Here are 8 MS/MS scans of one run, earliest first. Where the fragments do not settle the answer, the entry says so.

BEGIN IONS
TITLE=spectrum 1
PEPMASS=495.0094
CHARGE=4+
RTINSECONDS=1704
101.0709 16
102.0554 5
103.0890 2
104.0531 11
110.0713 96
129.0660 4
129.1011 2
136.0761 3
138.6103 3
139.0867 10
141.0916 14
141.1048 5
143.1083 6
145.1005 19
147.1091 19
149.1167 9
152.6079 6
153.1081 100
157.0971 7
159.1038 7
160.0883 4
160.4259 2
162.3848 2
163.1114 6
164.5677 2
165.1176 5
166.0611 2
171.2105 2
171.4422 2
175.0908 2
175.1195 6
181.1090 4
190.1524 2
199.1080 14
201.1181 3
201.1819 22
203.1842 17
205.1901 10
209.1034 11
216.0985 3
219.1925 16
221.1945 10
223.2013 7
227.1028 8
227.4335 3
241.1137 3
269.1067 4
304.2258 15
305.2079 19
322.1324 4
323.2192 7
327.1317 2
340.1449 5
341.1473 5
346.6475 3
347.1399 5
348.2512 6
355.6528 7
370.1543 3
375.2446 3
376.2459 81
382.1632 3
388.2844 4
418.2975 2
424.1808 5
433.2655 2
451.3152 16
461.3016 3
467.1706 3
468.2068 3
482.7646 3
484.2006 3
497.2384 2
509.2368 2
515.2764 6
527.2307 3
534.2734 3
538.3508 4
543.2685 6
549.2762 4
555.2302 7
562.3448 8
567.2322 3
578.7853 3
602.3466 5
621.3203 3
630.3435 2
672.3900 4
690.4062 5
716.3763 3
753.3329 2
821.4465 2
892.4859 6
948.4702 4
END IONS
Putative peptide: (itraq8)-APENTMHAMQ(-nh3)QK(itraq8) (confidence 0.40); (itraq8)-APENTMHAMQQ(-nh3)K(itraq8) (confidence 0.35)
The site of the modification is ambiguous.
Neutral mass: 1976.008 Da
Peak identities (best match): Q immonium (101.0709), E immonium (102.0554), M immonium (104.0531), H immonium (110.0713), internal MHA (340.1449), a1 (348.2512), internal TMH (370.1543), b1 (376.2459), y1 (451.3152), y6^2 (515.2764), b7^2 (543.2685), y2-NH3 (562.3448), b8^2 (578.7853), b3 (602.3466), y3-H2O (672.3900), y3 (690.4062), b4 (716.3763), y4 (821.4465), y5 (892.4859), b6 (948.4702)

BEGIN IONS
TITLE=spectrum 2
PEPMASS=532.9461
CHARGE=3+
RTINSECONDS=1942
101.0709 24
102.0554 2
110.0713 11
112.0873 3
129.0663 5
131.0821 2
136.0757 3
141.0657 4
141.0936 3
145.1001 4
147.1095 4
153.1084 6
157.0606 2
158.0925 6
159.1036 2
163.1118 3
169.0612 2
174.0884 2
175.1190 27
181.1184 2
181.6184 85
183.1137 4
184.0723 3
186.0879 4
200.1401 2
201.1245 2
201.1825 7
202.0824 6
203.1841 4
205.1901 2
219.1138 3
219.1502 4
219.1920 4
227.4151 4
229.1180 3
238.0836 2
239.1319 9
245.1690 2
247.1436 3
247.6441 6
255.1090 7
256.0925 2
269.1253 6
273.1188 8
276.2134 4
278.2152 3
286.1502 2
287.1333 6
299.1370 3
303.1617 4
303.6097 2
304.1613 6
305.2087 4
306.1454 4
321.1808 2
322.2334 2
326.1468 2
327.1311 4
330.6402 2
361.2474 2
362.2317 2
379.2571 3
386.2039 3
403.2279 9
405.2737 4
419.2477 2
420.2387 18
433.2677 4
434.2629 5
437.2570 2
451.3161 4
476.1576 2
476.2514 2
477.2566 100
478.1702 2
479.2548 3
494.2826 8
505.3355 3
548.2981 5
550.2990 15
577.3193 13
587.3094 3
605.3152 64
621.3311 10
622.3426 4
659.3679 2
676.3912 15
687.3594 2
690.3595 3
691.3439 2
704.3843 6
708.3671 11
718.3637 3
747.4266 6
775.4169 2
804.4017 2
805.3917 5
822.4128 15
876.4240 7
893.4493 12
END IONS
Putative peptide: (itraq8)-D(cam)QVANSAFVER (confidence 0.75)
Neutral mass: 1595.816 Da
Peak identities: Q immonium (101.0709), E immonium (102.0554), R-NH3 immonium (112.0873), y1-NH3 (158.0925), internal NS-CO (174.0884), y1 (175.1190), internal NS-H2O (184.0723), internal AN (186.0879), internal VE-CO (201.1245), internal NS (202.0824), internal AF (219.1138), internal FV-CO (219.1502), internal VE (229.1180), internal FV (247.1436), internal ANS-H2O (255.1090), internal ANS (273.1188), y2-H2O (286.1502), y2-NH3 (287.1333), y2 (304.1613), internal SAF (306.1454), y3-NH3 (386.2039), y3 (403.2279), b1 (477.2566), y4 (550.2990), a2 (577.3193), b2-H2O (587.3094), b2 (605.3152), y5 (621.3311), a3 (676.3912), b3-NH3 (687.3594), y6-H2O (690.3595), y6-NH3 (691.3439), b3 (704.3843), y6 (708.3671), a4 (747.4266), b4 (775.4169), y7-H2O (804.4017), y7-NH3 (805.3917), y7 (822.4128), y8-NH3 (876.4240), y8 (893.4493)

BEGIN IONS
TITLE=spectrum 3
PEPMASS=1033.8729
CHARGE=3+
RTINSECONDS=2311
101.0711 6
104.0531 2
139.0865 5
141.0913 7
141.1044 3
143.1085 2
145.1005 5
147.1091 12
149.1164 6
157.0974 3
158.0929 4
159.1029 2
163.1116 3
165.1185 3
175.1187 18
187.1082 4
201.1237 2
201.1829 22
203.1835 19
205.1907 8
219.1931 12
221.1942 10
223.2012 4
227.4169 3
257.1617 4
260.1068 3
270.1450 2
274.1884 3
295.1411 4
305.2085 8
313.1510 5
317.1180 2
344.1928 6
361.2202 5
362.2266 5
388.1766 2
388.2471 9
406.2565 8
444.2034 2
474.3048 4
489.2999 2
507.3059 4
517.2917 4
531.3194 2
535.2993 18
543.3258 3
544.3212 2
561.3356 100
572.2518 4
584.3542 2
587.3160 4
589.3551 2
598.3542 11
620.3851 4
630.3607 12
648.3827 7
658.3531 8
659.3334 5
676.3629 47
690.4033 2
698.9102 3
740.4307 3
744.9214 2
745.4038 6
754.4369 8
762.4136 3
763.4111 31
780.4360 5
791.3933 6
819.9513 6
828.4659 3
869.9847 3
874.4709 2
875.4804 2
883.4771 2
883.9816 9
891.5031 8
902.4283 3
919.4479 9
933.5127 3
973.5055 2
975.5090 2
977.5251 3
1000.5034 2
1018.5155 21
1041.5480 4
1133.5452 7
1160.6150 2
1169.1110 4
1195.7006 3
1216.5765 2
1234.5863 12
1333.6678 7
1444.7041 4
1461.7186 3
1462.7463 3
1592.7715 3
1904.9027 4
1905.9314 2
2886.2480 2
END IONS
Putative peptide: (itraq8)-TEIDK(itraq8)PSQMQVTDVQDN(deam)SISVR (confidence 0.99)
Modified residues: an iTRAQ 8-plex tag on the N-terminus, an iTRAQ 8-plex tag on K5 and deamidation on N17 | From protein: Fibronectin (FN1, A0A8C2PDG4) | Species: Capra hircus | Neutral mass: 3098.597 Da | Residues the ladder does not order: P6-S7
Peak identities: Q immonium (101.0711), M immonium (104.0531), y1-NH3 (158.0929), y1 (175.1187), internal SV (187.1082), internal VT (201.1237), y2-NH3 (257.1617), internal QM (260.1068), y2 (274.1884), internal PSQ-H2O (295.1411), internal PSQ (313.1510), y3-NH3 (344.1928), y3 (361.2202), b1 (406.2565), y4 (474.3048), a2 (507.3059), b2-H2O (517.2917), b2 (535.2993), y5-H2O (543.3258), y5 (561.3356), internal PSQMQ (572.2518), b5-H2O^2 (589.3551), b5^2 (598.3542), a3 (620.3851), b3 (648.3827), y6-H2O (658.3531), y6-NH3 (659.3334), y6 (676.3629), b7^2 (690.4033), b4-H2O (745.4038), b8^2 (754.4369), b4 (763.4111), y7 (791.3933), b9^2 (819.9513), b10-NH3^2 (875.4804), b10^2 (883.9816), y8-NH3 (902.4283), y8 (919.4479), b11^2 (933.5127), b12-NH3^2 (975.5090), y9-H2O (1000.5034), y9 (1018.5155), b13^2 (1041.5480), y10 (1133.5452), y18^2 (1169.1110), b5 (1195.7006), y11-H2O (1216.5765), y11 (1234.5863), y12 (1333.6678), y13-NH3 (1444.7041), y13 (1461.7186), y14 (1592.7715), y17 (1904.9027)

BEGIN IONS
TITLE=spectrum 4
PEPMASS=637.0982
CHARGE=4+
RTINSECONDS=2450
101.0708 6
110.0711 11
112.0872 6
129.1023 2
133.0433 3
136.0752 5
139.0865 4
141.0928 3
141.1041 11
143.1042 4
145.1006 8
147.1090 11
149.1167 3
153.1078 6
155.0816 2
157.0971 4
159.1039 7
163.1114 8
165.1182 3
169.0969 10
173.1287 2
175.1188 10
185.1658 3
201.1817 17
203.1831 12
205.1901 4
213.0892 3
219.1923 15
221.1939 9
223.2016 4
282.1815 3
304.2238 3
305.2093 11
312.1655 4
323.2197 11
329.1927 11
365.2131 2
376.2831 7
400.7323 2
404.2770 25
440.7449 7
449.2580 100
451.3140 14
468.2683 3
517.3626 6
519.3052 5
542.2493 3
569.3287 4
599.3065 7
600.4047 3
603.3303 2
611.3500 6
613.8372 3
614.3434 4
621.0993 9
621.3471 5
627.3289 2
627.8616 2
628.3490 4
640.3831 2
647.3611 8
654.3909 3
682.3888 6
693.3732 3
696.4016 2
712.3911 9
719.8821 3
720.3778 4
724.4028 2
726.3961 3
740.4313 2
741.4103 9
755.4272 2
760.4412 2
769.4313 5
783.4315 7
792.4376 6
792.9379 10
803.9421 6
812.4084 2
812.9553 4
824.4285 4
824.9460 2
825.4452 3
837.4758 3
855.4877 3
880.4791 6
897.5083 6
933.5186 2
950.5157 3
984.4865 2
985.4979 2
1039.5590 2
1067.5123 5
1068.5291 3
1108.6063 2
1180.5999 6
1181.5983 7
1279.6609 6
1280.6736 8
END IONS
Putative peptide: (itraq8)-VLM(ox)ATNRPDTLDPALMRPGR selected as M+1 (confidence 0.95)
Modified residues: an iTRAQ 8-plex tag on the N-terminus and oxidation on M3 | From protein: 26S proteasome regulatory subunit 7 (PSMC2, A0A8C2XU47) | Species: Capra hircus | Neutral mass: 2544.364 Da (M+1 peak) | Residues the ladder does not order: M3-N6, P8-D9, T10-D12, L15-R17, P18-G19
Peak identities: R-NH3 immonium (112.0872), y1 (175.1188), internal PAL (282.1815), y3-NH3 (312.1655), y3 (329.1927), y6^2 (365.2131), a1 (376.2831), y7^2 (400.7323), b1 (404.2770), y8-NH3^2 (440.7449), y8^2 (449.2580), y4-NH3 (468.2683), b2 (517.3626), internal PDTLD (542.2493), y5-NH3 (599.3065), b3-CH4SO (600.4047), y11^2 (613.8372), y11^2+i (614.3434), y6-NH3 (712.3911), y13^2 (719.8821), y13^2+i (720.3778), y7-NH3 (783.4315), b12^2 (824.4285), y8-NH3 (880.4791), y8 (897.5083), b6 (950.5157), b17^2 (1108.6063)

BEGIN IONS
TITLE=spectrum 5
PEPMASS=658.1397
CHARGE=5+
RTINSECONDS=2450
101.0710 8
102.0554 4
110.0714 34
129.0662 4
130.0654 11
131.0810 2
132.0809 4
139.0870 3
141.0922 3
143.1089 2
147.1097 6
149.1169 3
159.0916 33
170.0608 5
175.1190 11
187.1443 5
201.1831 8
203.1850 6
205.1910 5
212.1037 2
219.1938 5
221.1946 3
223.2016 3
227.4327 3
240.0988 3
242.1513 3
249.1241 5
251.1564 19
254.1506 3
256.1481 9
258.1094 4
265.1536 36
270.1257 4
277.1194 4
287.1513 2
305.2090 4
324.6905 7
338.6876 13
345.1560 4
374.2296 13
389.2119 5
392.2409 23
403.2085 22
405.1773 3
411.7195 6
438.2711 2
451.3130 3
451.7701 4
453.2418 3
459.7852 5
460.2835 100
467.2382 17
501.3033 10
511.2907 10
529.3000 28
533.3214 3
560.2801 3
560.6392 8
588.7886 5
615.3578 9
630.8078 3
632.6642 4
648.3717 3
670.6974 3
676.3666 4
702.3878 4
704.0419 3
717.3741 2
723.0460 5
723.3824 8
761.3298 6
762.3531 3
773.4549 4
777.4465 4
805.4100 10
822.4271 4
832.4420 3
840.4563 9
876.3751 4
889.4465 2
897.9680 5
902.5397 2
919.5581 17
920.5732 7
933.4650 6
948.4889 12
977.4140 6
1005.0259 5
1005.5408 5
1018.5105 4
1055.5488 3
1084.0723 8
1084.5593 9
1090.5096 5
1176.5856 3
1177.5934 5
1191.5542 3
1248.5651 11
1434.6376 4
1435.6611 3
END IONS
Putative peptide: (itraq8)-SHFEQWGTLTDC(cam)VVMRDPNTK(itraq8)R selected as M+1 (confidence 0.99)
Modified residues: an iTRAQ 8-plex tag on the N-terminus, carbamidomethylation on C12 and an iTRAQ 8-plex tag on K21 | Neutral mass: 3285.662 Da (M+1 peak) | Residues the ladder does not order: C12-D17, P18-K21
Peak identities: Q immonium (101.0710), E immonium (102.0554), H immonium (110.0714), W immonium (159.0916), y1 (175.1190), internal PN (212.1037), internal EQ-H2O (240.0988), internal FE-CO (249.1241), b2-H2O^2 (256.1481), internal EQ (258.1094), b2^2 (265.1536), internal FE (277.1194), tag ion (305.2090), b3^2 (338.6876), internal WGT (345.1560), b1 (392.2409), b4^2 (403.2085), internal FEQ (405.1773), y5-NH3^2 (451.7701), y5^2 (460.2835), b5^2 (467.2382), a2 (501.3033), b2-H2O (511.2907), b2 (529.3000), b6^2 (560.2801), y11^3 (560.6392), b7^2 (588.7886), b8-NH3^2 (630.8078), y13^3 (632.6642), a3 (648.3717), b3 (676.3666), y9-NH3^2 (702.3878), y15^3 (704.0419), y16^3 (723.0460), y16^3+i (723.3824), b4 (805.4100), y11^2 (840.4563), y12-NH3^2 (889.4465), y12^2 (897.9680), y5-NH3 (902.5397), y5 (919.5581), b5 (933.4650), y13^2 (948.4889), y14^2 (1005.0259), y15^2 (1055.5488), y16^2 (1084.0723), b7 (1176.5856), b7+i (1177.5934)

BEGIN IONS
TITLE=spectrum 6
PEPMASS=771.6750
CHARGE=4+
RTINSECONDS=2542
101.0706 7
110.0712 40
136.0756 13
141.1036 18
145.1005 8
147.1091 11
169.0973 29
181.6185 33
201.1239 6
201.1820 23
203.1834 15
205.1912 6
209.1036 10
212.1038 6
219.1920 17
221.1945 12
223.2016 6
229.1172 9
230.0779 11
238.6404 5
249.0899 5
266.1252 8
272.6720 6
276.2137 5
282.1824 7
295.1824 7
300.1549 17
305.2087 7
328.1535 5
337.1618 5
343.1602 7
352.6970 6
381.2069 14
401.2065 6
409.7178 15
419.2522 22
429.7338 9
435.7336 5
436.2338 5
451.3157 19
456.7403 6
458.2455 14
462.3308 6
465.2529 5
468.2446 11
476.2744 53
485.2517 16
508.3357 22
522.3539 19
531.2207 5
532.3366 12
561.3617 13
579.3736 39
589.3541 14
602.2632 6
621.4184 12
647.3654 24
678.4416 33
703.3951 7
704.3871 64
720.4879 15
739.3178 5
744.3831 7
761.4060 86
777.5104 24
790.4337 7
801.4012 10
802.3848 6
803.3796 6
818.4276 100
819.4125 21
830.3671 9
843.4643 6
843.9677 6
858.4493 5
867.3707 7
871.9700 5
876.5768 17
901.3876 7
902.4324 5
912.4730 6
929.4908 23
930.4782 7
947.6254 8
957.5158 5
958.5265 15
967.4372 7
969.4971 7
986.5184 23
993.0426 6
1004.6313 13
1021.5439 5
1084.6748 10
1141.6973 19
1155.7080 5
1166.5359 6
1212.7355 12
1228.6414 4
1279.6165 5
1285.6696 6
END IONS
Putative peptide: no reliable match
Neutral mass: 3082.671 Da

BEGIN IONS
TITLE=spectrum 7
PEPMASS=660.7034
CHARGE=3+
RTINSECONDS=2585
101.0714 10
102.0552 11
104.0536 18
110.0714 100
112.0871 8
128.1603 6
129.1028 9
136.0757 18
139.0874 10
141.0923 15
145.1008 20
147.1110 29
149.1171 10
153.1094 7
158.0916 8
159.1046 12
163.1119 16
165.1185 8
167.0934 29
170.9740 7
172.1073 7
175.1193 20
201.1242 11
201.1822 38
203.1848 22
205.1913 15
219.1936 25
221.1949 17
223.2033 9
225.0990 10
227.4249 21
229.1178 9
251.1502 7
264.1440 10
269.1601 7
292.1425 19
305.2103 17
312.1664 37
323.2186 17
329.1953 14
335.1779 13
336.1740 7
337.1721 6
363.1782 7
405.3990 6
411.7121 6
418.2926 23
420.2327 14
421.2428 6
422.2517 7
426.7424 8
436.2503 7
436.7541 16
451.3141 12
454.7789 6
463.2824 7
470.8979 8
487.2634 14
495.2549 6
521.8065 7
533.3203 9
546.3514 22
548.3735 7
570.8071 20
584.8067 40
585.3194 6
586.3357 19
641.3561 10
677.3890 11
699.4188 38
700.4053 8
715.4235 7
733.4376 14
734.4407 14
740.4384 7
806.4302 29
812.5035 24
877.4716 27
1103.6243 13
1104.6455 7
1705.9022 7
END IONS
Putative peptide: (itraq8)-LQMEAPH(cam)IIVGTPGR (confidence 0.75)
Neutral mass: 1979.088 Da
Peak identities: Q immonium (101.0714), E immonium (102.0552), M immonium (104.0536), H immonium (110.0714), R-NH3 immonium (112.0871), y1-NH3 (158.0916), y1 (175.1193), tag ion (305.2103), y3-NH3 (312.1664), y3 (329.1953), internal APH(cam) (363.1782), b1 (418.2926), y5 (487.2634), b2 (546.3514), b7^2 (584.8067), y6 (586.3357), b8^2 (641.3561), b3 (677.3890), y7 (699.4188), b4 (806.4302), y8 (812.5035), b5 (877.4716), y10 (1103.6243)

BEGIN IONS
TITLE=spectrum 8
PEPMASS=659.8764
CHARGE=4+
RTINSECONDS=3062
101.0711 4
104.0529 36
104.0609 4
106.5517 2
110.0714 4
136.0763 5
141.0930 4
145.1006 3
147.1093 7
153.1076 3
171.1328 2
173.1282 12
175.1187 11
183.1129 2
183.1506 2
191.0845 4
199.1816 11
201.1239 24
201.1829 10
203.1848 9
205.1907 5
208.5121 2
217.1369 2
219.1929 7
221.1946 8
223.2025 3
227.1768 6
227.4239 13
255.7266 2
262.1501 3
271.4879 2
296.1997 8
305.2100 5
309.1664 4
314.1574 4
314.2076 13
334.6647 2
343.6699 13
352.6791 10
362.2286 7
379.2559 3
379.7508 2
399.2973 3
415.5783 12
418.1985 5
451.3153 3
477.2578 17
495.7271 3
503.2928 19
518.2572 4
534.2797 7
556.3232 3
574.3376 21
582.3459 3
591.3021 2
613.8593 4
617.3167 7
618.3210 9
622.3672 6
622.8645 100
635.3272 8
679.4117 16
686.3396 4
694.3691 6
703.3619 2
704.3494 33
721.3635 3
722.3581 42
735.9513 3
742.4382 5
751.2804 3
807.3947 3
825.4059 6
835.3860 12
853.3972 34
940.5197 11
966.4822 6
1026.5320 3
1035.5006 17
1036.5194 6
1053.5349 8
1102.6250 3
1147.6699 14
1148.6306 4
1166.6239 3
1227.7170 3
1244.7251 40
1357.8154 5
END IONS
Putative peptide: (itraq8)-GN(deam)GTSMISLIIPPK(itraq8)DQISR (confidence 0.99)
Modified residues: an iTRAQ 8-plex tag on the N-terminus, deamidation on N2 and an iTRAQ 8-plex tag on K14 | From protein: Eukaryotic peptide chain release factor subunit 1 (ETF1, A0A452E0V0) | Species: Capra hircus | Neutral mass: 2635.476 Da | Residues the ladder does not order: S8-L9, P13-K14, Q16-I17
Peak identities: Q immonium (101.0711), M immonium (104.0529), internal IS-CO (173.1282), y1 (175.1187), internal IS-H2O (183.1129), internal LI-CO (199.1816), internal IS (201.1239), internal LI (227.1768), y2 (262.1501), tag ion (305.2100), internal ISL (314.2076), b1 (362.2286), y8^3 (415.5783), b2 (477.2578), y4 (503.2928), b3 (534.2797), y7^2 (574.3376), y8-H2O^2 (613.8593), b4-H2O (617.3167), y5 (618.3210), y8^2 (622.8645), b4 (635.3272), y9^2 (679.4117), a5 (694.3691), b5-H2O (704.3494), b5 (722.3581), y10^2 (735.9513), internal PPK(itraq8)D (742.4382), a6 (825.4059), b6-H2O (835.3860), b6 (853.3972), b7 (966.4822), b8-H2O (1035.5006), y7 (1147.6699), y8 (1244.7251), y9 (1357.8154)

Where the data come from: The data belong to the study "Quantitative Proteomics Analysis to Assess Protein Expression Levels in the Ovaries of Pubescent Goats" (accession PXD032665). The sample originates from Capra hircus. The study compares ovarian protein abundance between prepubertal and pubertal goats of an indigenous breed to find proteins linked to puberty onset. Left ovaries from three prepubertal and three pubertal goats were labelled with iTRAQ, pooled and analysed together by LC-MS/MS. Sample details: strain: Anhui white goat; material: ovary; itraq mix: prepubertal and pubertal ovaries. enzyme=trypsin. Mass spectrometer: Q Exactive HF.